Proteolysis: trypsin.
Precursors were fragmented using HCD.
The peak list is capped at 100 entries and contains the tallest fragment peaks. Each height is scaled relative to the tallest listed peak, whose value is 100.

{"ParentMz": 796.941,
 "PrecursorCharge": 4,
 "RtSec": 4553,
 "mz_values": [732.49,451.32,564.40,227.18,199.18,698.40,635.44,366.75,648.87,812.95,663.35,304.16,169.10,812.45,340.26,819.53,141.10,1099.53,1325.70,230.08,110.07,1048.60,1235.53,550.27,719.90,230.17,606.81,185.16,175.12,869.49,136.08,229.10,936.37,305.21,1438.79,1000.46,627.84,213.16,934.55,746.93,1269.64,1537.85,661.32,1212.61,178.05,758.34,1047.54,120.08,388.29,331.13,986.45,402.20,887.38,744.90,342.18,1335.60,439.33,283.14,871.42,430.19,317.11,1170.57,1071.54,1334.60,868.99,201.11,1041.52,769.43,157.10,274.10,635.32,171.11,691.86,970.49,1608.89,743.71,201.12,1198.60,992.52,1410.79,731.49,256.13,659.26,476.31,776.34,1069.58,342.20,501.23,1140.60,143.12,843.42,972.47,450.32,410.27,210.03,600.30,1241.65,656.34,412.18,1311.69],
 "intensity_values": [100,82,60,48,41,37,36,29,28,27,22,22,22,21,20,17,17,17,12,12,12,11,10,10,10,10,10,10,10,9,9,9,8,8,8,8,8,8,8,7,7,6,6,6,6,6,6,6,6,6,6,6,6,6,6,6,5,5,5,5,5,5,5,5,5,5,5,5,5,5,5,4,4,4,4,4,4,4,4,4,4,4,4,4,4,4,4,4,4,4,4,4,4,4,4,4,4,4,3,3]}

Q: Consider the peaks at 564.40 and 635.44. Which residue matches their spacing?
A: Peak-to-peak difference 71.04; matches alanine (A), residue mass 71.04.

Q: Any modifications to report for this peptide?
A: Yes, this peptide has carbamidomethylation on C7 and a TMTpro tag on K28.

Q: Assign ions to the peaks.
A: y1 at 451.32 | y2 at 564.40 | y3 at 635.44 | y4 at 732.49 | y4^2+ at 366.75 | y5 at 819.53 | y5^2+ at 410.27 | y6 at 934.55 | y7 at 1048.60 | b2 at 227.18 | b3 at 340.26 | b4 at 439.33 | b9 at 1069.58 | b11^2+ at 627.84 | b12 at 1325.70 | b12^2+ at 663.35 | b13 at 1438.79 | b13^2+ at 719.90 | b14 at 1537.85 | b14^2+ at 769.43 | b15 at 1608.89 | a2 at 199.18 | a13 at 1410.79 | internal PA-CO at 141.10 | internal VA-CO at 143.12 | internal GV at 157.10 | internal PA at 169.10 | internal VA at 171.11 | internal IV-CO at 185.16 | internal VT at 201.12 | internal IV at 213.16 | internal ND at 230.08 | internal SPA at 256.13 | internal TGD at 274.10 | internal NDS at 317.11 | internal TGDG at 331.13 | internal IVE at 342.20 | intact tag at 305.21

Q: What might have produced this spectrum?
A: LIIVEGC(+57.02)QRQGAIVAVTGDGVNDSPALK(+304.21)
Confidence: 99%